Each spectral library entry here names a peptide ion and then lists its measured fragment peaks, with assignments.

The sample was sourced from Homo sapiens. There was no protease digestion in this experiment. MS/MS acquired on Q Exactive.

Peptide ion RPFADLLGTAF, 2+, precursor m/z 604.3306
120.075	9	?
131.081	2	GT-CO internal
133.086	4	?
136.043	1	?
136.075	3	?
141.066	5	GT-H2O internal
145.097	2	TA-CO internal
159.076	2	GT internal
165.055	2	?
166.086	33	y(1)
173.092	4	TA internal
182.081	4	?
184.108	3	?
191.118	2	?
212.103	7	?
235.112	1	?
237.123	24	y(2)
245.129	1	PF internal
254.149	7	?
327.690	1	?
333.157	1	?
336.694	1	?
359.171	1	?
377.182	4	y(4)-H2O
413.076	3	?
459.221	2	?
468.260	1	?
470.205	1	?
472.267	2	b(4)
489.781	1	?
490.273	1	?
492.923	1	?
512.781	1	b(10)-H2O++
569.281	1	b(5)-H2O
570.268	1	b(5)-NH3
587.296	28	b(5)
589.290	1	?
617.272	5	?
672.381	1	a(6)
682.368	1	b(6)-H2O
700.378	100	b(6)
746.423	1	?
763.340	1	?
785.467	15	a(7)
795.454	2	b(7)-H2O
796.445	1	?
813.462	69	b(7)
842.486	4	a(8)
852.457	1	?
870.482	61	b(8)
899.512	2	?
908.356	1	?
909.348	1	?
911.473	1	?
925.524	7	?
927.508	19	?
935.507	1	?
943.538	20	a(9)
953.519	78	b(9)-H2O
970.547	1	?
971.531	47	b(9)
980.530	3	?
996.563	19	?
998.545	3	?
1014.577	19	a(10)
1024.557	4	b(10)-H2O
1042.568	27	b(10)
1145.611	4	?
How sure: firm

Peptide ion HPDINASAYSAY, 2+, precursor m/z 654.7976
120.080	21	?
123.261	16	?
123.268	9	?
129.102	15	?
131.080	12	AS-CO internal
136.062	48	?
136.076	97	Imm-Y
141.876	9	?
149.424	9	?
152.057	22	?
153.968	9	?
159.076	21	AS internal
165.055	15	?
167.038	15	?
182.081	65	y(1)
198.464	10	?
207.112	14	?
217.872	10	?
233.092	20	?
234.135	10	?
235.119	30	b(2)
239.096	10	?
253.119	18	y(2)
304.127	28	?
359.171	30	b(7)-H2O++
382.529	18	?
394.689	24	b(8)-H2O++
403.696	13	b(8)++
463.228	19	b(4)
493.034	50	?
493.108	18	?
537.229	18	?
586.283	15	?
623.320	17	?
648.311	28	b(6)
717.334	34	b(7)-H2O
735.342	30	b(7)
788.362	54	b(8)-H2O
806.376	100	b(8)
969.446	27	b(9)
1038.459	68	b(10)-H2O
1056.457	28	b(10)
1253.110	20	?
How sure: firm

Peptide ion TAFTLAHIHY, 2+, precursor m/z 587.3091
120.081	100	Imm-F
121.066	16	?
129.102	17	?
132.102	8	?
136.062	7	?
136.076	69	Imm-Y
138.092	8	?
141.103	5	?
145.097	12	a(2)
165.055	25	?
166.087	18	?
173.092	13	b(2)
174.056	5	?
181.098	6	?
182.081	49	y(1)
200.109	9	?
217.134	24	?
227.103	15	?
233.149	6	?
239.102	29	?
242.149	6	?
245.129	15	?
249.124	10	?
261.090	19	?
316.165	6	?
319.142	10	y(2)
348.626	6	?
368.175	7	?
382.657	10	?
387.113	7	?
397.210	12	?
404.634	7	?
408.178	9	?
424.136	9	?
426.625	5	?
429.124	10	?
431.242	7	?
432.649	6	?
443.124	8	?
449.182	11	?
451.637	5	?
459.237	11	?
476.264	7	?
483.666	8	?
489.183	6	?
493.536	8	?
496.715	6	?
497.664	7	?
502.660	6	?
514.732	13	?
529.160	6	?
533.660	8	?
536.197	7	?
555.798	6	?
569.283	7	y(4)
609.197	5	?
617.276	8	?
620.790	6	?
621.161	9	?
635.277	8	?
640.322	8	y(5)
652.222	9	?
656.305	5	?
659.141	7	?
670.224	7	?
673.376	5	?
678.234	11	?
679.249	6	?
696.245	7	?
712.882	7	?
713.321	10	?
749.219	6	?
750.217	35	?
753.406	12	y(6)
766.224	6	?
768.223	97	?
782.314	16	?
796.304	11	?
819.261	10	?
827.499	46	?
854.451	17	y(7)
865.281	63	?
882.375	5	?
885.230	6	?
886.357	10	?
887.332	7	?
896.358	7	?
910.366	26	?
913.382	7	?
914.369	7	?
931.396	11	?
950.301	22	?
975.374	7	?
993.333	6	?
1001.515	8	y(8)
1010.445	40	?
1011.359	6	?
1022.317	30	?
1028.440	5	?
1157.498	14	?
How sure: firm

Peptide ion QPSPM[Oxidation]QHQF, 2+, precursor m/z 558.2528
120.079	10	Imm-F
123.970	8	?
124.706	3	?
129.102	4	?
136.061	3	?
152.057	5	?
157.097	10	?
164.423	3	?
166.054	17	?
166.087	7	y(1)
180.113	4	?
181.097	15	?
185.092	7	?
185.129	4	?
208.108	19	b(2)-H2O
209.092	19	b(2)-NH3
226.118	4	b(2)
232.974	3	?
232.997	3	?
245.096	8	?
266.125	6	?
268.130	4	?
276.108	3	?
276.134	22	y(2)-H2O
277.087	6	?
278.848	3	?
294.145	7	y(2)
319.642	6	?
320.133	5	?
370.179	10	?
371.176	3	?
379.186	5	?
380.667	4	?
388.679	10	?
391.890	4	?
393.666	15	y(6)-NH3++
411.688	3	?
431.203	13	y(3)
443.711	5	?
458.195	4	?
475.711	6	b(8)++
495.872	16	?
495.945	5	?
500.710	5	?
508.734	11	?
510.210	9	PM[Oxidation]QH internal
515.215	7	?
517.250	22	?
517.740	9	?
542.236	12	y(4)-NH3
553.230	18	?
555.148	9	?
580.228	5	?
597.248	7	?
603.290	5	?
631.383	5	?
638.271	7	PM[Oxidation]QHQ internal
667.289	7	b(6)-H2O
693.324	8	?
706.296	7	y(5)
712.351	8	?
721.307	7	?
722.331	19	?
724.314	5	?
739.347	12	y(6)-CH4SO
740.348	27	?
741.339	6	?
787.318	7	?
803.355	100	y(6)
804.345	33	b(7)-H2O
805.336	8	b(7)-NH3
821.374	19	?
822.364	8	b(7)
826.391	8	?
864.366	6	?
868.410	23	?
890.381	24	y(7)
932.405	25	b(8)-H2O
951.413	9	?
1097.483	55	?
How sure: firm

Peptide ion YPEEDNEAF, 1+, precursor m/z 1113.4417
123.311	1	?
136.062	2	?
138.055	2	?
152.056	3	?
204.087	2	?
227.102	2	?
233.129	2	a(2)
244.093	2	?
249.124	2	?
254.161	13	?
261.122	2	b(2)
306.050	1	?
315.131	1	?
349.235	5	?
356.145	6	?
358.180	2	?
366.138	2	?
390.165	4	b(3)
418.257	1	?
423.226	2	?
436.266	13	?
455.214	1	?
470.147	2	?
471.172	9	?
487.219	4	?
493.242	3	?
493.856	1	?
506.156	2	?
519.208	5	b(4)
538.249	1	?
585.213	2	?
599.190	2	?
602.251	4	?
617.193	3	?
634.236	9	b(5)
635.217	2	?
685.284	3	?
696.241	1	?
697.227	3	?
703.257	3	?
714.256	6	?
731.257	6	b(6)-NH3
748.281	9	b(6)
768.260	2	?
785.288	5	?
799.326	2	?
801.412	2	?
832.311	3	?
842.285	1	?
849.322	8	a(7)
859.317	3	b(7)-H2O
860.293	7	b(7)-NH3
863.317	2	?
877.315	21	b(7)
883.324	5	?
903.337	3	?
911.339	3	?
913.349	3	?
920.360	5	a(8)
921.351	2	?
928.366	8	?
930.349	3	b(8)-H2O
931.334	6	b(8)-NH3
948.357	20	b(8)
950.370	3	y(8)
953.521	18	?
955.511	2	?
971.531	68	?
976.334	2	?
989.534	4	?
990.550	2	?
992.361	6	?
1010.409	3	?
1029.446	8	?
1030.463	3	?
1031.444	3	?
1049.473	3	?
1050.463	2	?
1051.496	35	?
1069.507	100	?
1075.432	5	?
1077.429	2	?
1093.449	41	?
1095.442	11	?
1096.424	7	parent-NH3
1139.433	3	?
1140.421	3	?
1157.449	60	?
How sure: firm